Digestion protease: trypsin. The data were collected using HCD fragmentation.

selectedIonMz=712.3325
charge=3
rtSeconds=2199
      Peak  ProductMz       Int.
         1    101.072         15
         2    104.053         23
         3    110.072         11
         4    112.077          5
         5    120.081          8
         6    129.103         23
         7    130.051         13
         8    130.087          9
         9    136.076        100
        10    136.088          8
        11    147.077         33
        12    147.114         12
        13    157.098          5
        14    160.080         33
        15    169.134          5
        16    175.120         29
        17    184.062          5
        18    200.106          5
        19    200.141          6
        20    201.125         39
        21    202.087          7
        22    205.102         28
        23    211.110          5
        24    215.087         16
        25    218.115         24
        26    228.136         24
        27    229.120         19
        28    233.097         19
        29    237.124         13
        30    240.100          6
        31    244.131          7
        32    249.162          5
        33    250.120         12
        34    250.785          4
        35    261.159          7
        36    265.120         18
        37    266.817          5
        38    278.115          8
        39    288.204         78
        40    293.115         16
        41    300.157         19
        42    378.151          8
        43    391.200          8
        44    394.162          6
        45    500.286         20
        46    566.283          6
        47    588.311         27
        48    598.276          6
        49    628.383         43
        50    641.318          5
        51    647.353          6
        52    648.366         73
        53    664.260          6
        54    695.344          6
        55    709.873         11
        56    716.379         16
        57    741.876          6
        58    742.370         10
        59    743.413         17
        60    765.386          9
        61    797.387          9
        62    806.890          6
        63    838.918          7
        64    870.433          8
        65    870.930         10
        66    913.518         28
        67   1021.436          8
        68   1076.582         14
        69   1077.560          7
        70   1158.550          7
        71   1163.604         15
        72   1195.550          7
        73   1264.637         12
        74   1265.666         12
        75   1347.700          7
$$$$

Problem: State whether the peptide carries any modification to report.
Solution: Yes, as follows: oxidation on M7.

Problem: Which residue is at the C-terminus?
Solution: It is arginine (R).

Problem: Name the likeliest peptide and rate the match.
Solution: MTYEQAM(ox)TSYGIDKPDLR (confidence 0.99)

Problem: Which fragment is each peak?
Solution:
101.072 immonium Q
104.053 immonium M
136.076 immonium Y
175.120 y1
200.106 internal QA
201.125 internal ID-CO
205.102 a2
215.087 b2-H2O
229.120 internal ID
233.097 b2
237.124 internal TY-CO
244.131 internal DK
265.120 internal TY
288.204 y2
293.115 internal YE
378.151 b3-H2O
394.162 internal TYE
500.286 y4
628.383 y5
709.873 y13-CH4SO²⁺
741.876 y13²⁺
743.413 y6
797.387 y14-NH3²⁺
870.433 y15²⁺
870.930 y15²⁺ 13C
913.518 y8
1076.582 y9
1163.604 y10
1347.700 y12-CH4SO

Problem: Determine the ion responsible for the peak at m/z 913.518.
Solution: The ion at m/z 913.518 is y8, corresponding to the last 8 residues (GIDKPDLR), charge 1+.